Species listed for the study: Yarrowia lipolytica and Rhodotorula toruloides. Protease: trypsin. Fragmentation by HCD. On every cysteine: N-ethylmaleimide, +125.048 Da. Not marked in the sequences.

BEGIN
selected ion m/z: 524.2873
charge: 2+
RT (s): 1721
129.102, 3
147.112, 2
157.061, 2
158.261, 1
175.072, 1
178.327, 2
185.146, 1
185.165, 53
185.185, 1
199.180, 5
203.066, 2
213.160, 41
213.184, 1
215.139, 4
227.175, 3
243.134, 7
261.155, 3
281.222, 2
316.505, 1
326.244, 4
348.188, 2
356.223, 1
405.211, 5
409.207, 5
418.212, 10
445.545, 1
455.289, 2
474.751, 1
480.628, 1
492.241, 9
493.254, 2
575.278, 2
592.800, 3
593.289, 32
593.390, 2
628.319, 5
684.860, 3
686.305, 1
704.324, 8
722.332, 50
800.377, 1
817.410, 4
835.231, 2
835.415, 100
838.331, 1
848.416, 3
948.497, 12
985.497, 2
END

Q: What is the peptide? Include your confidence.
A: VLIETSGSNK (secure)

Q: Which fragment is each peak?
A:
y(8)+ 835.415
a(2)+ 185.165
y(7)+ 722.332
b(2)+ 213.160
y(6)+ 593.289
y(9)+ 948.497
y(8)++ 418.212
y(5)+ 492.241
y(7)-H2O+ 704.324
internal-IE 243.134
y(8)-H2O++ 409.207
internal-LI-CO 199.180
y(4)+ 405.211
internal-IE-CO 215.139
b(3)+ 326.244
y(8)-H2O+ 817.410
y(1)-H2O+ 129.102
y(2)+ 261.155
internal-LI 227.175
y(6)-H2O+ 575.278
b(4)+ 455.289
y(3)+ 348.188
y(1)+ 147.112
y(9)++ 474.751

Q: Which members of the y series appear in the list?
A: y1, y2, y3, y4, y5, y6, y7, y8 and y9.

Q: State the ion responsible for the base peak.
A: You are looking at y(8)+ at m/z 835.415, which corresponds to the last 8 residues (IETSGSNK), charge 1+.

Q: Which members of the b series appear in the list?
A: b2, b3 and b4.